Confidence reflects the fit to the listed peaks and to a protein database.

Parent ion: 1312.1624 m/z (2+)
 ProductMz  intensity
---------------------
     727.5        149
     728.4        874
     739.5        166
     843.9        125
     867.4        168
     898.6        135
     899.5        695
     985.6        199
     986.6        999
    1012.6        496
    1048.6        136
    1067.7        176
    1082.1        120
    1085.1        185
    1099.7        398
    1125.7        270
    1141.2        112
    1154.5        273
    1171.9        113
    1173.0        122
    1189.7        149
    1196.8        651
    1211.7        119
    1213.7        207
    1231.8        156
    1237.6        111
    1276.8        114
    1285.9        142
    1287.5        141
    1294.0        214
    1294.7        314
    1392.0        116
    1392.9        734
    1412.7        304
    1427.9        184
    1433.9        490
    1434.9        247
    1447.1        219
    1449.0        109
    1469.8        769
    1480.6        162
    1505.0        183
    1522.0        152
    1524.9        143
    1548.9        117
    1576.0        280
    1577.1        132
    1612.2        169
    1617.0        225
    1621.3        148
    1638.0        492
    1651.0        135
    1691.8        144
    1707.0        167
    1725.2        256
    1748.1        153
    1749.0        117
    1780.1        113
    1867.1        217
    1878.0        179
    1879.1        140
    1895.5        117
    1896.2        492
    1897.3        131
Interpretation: DVNTLTIDTEEPVALIGNPPYGER[+10.0083] (90%)
Chemical formula: C108[13C]6H181N25[15N]4O41
Explained intensity: 41%
Protein match: Uncharacterized protein (NWMN_1354, A0A0H3KCS1)
Residues: 285-308
Species: Staphylococcus aureus
Observed mass: 2622.310 Da
Order not shown by the fragments: D1-I7, D8-T9, P12-V13, G17-N18, P19-R24
Interpreted peaks: 728.4 y6, 899.5 y8, 1012.6 y9, 1125.7 y10, 1196.8 y11, 1392.9 y13, 1522.0 y14, 1651.0 y15, 1867.1 y17, 1231.8 b11, 1427.9 b13, 1612.2 b15, 1725.2 b16, 1896.2 b18, 1505.0 y14-17, 739.5 b7-18, 1213.7 b11-18, 1707.0 b16-18, 1878.0 b18-18, 1897.3 b18 M+1

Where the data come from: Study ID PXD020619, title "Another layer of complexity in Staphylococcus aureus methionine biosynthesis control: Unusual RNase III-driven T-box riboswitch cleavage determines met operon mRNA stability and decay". The sample derives from Staphylococcus aureus subsp. aureus str. Newman. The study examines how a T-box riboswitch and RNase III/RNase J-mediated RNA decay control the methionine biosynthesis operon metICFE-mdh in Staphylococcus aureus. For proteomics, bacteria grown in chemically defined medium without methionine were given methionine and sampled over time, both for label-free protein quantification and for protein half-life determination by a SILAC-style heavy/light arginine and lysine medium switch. Proteolysis was carried out with trypsin. Precursor fragmentation: CID. Fragments were measured at unit resolution, so match them within 0.5 m/z.